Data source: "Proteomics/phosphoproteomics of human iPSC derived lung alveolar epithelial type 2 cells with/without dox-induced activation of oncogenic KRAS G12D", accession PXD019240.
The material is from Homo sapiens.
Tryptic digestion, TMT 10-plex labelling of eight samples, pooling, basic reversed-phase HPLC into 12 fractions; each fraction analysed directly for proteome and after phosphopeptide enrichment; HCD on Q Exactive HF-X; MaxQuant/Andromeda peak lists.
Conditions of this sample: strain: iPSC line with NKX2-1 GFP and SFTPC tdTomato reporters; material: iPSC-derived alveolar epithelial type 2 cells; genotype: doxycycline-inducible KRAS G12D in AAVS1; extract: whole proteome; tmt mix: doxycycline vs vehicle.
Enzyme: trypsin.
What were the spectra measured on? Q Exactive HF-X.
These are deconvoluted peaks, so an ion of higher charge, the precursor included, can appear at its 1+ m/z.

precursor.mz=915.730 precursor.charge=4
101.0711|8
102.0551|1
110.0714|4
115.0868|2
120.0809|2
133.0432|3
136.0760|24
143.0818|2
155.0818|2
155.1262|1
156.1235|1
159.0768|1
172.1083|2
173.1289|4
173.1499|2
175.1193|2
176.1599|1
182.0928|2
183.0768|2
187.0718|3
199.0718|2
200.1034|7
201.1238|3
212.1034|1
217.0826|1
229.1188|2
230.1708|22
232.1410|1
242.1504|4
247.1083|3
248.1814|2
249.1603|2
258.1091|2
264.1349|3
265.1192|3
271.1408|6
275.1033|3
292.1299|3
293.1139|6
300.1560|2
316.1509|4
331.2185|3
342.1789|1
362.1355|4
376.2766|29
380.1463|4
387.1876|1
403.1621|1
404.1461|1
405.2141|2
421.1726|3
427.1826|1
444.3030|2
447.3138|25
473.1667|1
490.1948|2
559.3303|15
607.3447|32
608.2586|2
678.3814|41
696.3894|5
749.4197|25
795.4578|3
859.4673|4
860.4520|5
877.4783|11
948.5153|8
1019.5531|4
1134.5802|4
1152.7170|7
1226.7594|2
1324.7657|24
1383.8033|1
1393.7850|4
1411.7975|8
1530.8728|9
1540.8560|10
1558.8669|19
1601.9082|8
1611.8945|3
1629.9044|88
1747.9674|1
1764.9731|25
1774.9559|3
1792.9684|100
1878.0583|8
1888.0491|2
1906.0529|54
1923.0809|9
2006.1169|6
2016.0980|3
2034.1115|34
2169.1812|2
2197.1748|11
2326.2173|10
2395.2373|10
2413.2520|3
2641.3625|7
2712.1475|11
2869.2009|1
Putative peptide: (+229.16)-TIDHVK(+229.16)GDSFAYIQYESLDAAQAAC(+57.02)AK(+229.16) [99%]
Modifications: a TMT 6/10/11-plex tag on the N-terminus, a TMT 6/10/11-plex tag on K6, carbamidomethylation on C25 and a TMT 6/10/11-plex tag on K27
Monoisotopic mass: 3658.8910 Da
Cleavages seen: 25 of 26
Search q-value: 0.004
From protein: Putative RNA-binding protein 15B (RBM15B, Q8NDT2)
Residues: 446-472
Protein's organism: Homo sapiens
Precursor neutral mass: 3658.891 Da
Order not shown by the fragments: G7-D8
What each peak is:
376.2766: y1
447.3138: y2
607.3447: y3
678.3814: y4
749.4197: y5
877.4783: y6
948.5153: y7
1019.5531: y8
1134.5802: y9
331.2185: b1
444.3030: b2
559.3303: b3
696.3894: b4
795.4578: b5
1152.7170: b6
1324.7657: b8
1411.7975: b9
1558.8669: b10
1629.9044: b11
1792.9684: b12
1906.0529: b13
2034.1115: b14
2197.1748: b15
2326.2173: b16
2413.2520: b17
2641.3625: b19
860.4520: y6-NH3
1393.7850: b9-H2O
1540.8560: b10-H2O
1611.8945: b11-H2O
1774.9559: b12-H2O
1888.0491: b13-H2O
2016.0980: b14-H2O
2395.2373: b17-H2O
1383.8033: a9
1530.8728: a10
1601.9082: a11
1764.9731: a12
1878.0583: a13
2006.1169: a14
2169.1812: a15
115.0868: internal AA-CO
143.0818: internal AA
159.0768: internal DA-CO
172.1083: internal AQ-CO
173.1289: internal SL-CO
187.0718: internal DA
199.0718: internal ES-H2O
200.1034: internal AQ
201.1238: internal SL
217.0826: internal ES
229.1188: internal ID
242.1504: internal IQ
258.1091: internal DAA
264.1349: internal QY-CO
265.1192: internal YE-CO
271.1408: internal AAQ
275.1033: internal YE-H2O
292.1299: internal QY
293.1139: internal YE
300.1560: internal LDA
316.1509: internal SLD
342.1789: internal AAQA
362.1355: internal YES-H2O
380.1463: internal YES
387.1876: internal SLDA
403.1621: internal QYE-H2O
405.2141: internal YIQ
421.1726: internal QYE
101.0711: Imm-Q
102.0551: Imm-E
110.0714: Imm-H
120.0809: Imm-F
133.0432: Imm-C(cam)
136.0760: Imm-Y
230.1708: cleaved tag